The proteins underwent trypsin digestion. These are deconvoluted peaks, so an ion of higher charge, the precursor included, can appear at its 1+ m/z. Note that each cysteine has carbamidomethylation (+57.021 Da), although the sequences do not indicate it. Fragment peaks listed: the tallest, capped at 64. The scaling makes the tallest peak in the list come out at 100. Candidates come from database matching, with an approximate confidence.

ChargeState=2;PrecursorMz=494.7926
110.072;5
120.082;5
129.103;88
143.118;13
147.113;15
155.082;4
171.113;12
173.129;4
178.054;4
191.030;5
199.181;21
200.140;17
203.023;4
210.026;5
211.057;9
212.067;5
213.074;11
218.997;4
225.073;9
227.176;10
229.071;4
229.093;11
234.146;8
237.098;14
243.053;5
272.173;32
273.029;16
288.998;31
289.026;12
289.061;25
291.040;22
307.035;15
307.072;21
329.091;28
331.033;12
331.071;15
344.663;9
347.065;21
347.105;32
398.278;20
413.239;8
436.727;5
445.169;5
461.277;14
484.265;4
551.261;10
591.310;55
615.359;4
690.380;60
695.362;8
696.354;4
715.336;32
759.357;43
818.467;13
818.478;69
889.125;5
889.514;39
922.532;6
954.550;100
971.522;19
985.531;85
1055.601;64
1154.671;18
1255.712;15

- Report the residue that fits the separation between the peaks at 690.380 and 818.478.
  The step is 128.098; lysine (K) has residue mass 128.095 and matches it.

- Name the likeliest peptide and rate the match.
  VAKVTGGAASK
Chance of being right: 0.99

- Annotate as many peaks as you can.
  129.103 -> y1-H2O; 143.118 -> a2; 147.113 -> y1; 171.113 -> b2; 234.146 -> y2; 398.278 -> b4; 591.310 -> y7; 690.380 -> y8; 818.478 -> y9; 889.514 -> y10

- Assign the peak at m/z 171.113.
  At m/z 171.113: b2, corresponding to the first 2 residues (VA), charge 1+.